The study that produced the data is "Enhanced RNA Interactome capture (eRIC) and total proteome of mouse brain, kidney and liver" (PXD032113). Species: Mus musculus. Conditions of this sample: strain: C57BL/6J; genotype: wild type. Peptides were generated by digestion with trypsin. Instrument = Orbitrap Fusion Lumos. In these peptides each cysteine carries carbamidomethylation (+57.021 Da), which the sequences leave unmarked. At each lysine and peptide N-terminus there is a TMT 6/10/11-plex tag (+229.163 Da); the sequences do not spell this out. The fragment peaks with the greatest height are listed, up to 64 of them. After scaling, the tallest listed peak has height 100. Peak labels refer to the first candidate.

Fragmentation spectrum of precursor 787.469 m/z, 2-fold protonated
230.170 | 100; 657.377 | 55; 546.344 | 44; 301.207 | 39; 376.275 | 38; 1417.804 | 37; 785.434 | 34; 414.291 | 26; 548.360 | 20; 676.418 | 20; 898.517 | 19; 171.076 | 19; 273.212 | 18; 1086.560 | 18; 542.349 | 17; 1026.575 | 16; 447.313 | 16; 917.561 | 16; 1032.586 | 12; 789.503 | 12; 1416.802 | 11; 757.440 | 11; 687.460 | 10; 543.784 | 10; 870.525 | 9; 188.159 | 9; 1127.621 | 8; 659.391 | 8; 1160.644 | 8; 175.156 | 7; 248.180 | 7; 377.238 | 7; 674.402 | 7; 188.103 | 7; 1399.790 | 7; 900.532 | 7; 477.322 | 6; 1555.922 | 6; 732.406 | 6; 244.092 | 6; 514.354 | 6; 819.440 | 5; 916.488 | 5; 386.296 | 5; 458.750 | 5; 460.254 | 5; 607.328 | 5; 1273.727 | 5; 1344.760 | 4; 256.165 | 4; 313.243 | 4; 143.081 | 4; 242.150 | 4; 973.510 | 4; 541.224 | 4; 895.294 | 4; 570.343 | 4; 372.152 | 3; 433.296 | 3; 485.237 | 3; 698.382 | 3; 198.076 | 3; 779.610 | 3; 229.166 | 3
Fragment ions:
m/z 230.170: whole tag
m/z 242.150: internal-LQ
m/z 244.092: internal-QD
m/z 273.212: a1
m/z 301.207: b1
m/z 372.152: internal-QDQ
m/z 376.275: y1
m/z 386.296: a2
m/z 414.291: b2
m/z 447.313: y2
m/z 485.237: internal-LQDQ
m/z 514.354: a3
m/z 542.349: b3
m/z 548.360: y3
m/z 657.377: b4
m/z 659.391: y4-NH3
m/z 676.418: y4
m/z 757.440: a5
m/z 785.434: b5
m/z 789.503: y5
m/z 870.525: a6
m/z 898.517: b6
m/z 900.532: y6-NH3
m/z 917.561: y6
m/z 1026.575: b7
m/z 1032.586: y7
m/z 1127.621: b8
m/z 1160.644: y8
m/z 1273.727: y9
Putative IDs:
#1 ALQDQIQTAK: 99%
Matched intensity: 65%
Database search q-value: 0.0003
Protein match: GRIP1-associated protein 1 (Gripap1, Q8VD04)
Taxon: Mus musculus
Measured neutral mass: 1572.923 Da
Order not fixed by the main ion series: none